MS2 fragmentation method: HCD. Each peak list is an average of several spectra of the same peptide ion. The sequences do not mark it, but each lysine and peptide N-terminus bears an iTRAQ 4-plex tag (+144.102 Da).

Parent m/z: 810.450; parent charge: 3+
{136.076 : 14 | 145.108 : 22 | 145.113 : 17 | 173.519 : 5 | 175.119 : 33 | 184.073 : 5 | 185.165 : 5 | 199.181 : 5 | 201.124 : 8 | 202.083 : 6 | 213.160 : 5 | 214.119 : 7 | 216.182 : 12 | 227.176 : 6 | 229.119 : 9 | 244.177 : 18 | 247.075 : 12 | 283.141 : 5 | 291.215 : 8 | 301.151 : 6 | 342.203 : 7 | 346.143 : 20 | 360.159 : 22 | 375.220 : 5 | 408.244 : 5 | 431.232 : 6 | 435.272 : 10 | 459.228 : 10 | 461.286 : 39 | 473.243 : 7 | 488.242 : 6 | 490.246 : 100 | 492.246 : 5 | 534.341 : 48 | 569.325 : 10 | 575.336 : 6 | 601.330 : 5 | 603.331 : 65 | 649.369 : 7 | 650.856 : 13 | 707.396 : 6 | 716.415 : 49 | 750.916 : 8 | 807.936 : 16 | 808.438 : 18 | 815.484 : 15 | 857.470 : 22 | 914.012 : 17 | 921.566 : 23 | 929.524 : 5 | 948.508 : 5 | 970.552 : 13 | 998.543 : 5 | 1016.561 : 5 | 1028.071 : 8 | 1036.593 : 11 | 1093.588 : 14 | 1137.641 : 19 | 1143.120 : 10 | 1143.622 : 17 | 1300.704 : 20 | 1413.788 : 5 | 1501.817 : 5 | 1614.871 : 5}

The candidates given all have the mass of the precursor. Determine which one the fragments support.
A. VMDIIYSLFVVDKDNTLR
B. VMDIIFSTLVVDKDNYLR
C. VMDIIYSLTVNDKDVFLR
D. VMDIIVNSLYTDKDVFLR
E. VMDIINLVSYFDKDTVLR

Option D: VMDIIVNSLYTDKDVFLR.

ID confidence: 99%
Explained peaks: 175.119 -> y(1) +R, 435.272 -> y(3) +FL, 534.341 -> y(4) +V, 649.369 -> y(5) +D, 921.566 -> y(6) +K, 461.286 -> y(6)++, 1036.593 -> y(7) +D, 1137.641 -> y(8) +T, 569.325 -> y(8)++, 1300.704 -> y(9) +Y, 650.856 -> y(9)++, 1413.788 -> y(10) +L, 707.396 -> y(10)++, 750.916 -> y(11)++ +S, 1614.871 -> y(12) +N, 807.936 -> y(12)++, 857.470 -> y(13)++ +V, 914.012 -> y(14)++ +I, 970.552 -> y(15)++ +I, 1028.071 -> y(16)++ +D, 1093.588 -> y(17)++ +M, 244.177 -> b(1) +V, 375.220 -> b(2) +M, 490.246 -> b(3) +D, 603.331 -> b(4) +I, 716.415 -> b(5) +I, 815.484 -> b(6) +V, 929.524 -> b(7) +N, 1016.561 -> b(8) +S, 948.508 -> b(14)++, 998.543 -> b(8)-H2O, 216.182 -> a(1), 575.336 -> a(4), 184.073 -> int(NS-H2O), 185.165 -> int(IV-CO), 199.181 -> int(II-CO), 201.124 -> int(SL), 202.083 -> int(NS), 213.160 -> int(IV), 214.119 -> int(VN), 227.176 -> int(II), 229.119 -> int(DI), 247.075 -> int(MD), 283.141 -> int(VNS-H2O), 301.151 -> int(VNS), 342.203 -> int(DII), 360.159 -> int(MDI), 473.243 -> int(MDII), 136.076 -> Imm-Y, 145.108 -> intact tag, 808.438 -> y(12)++ M+1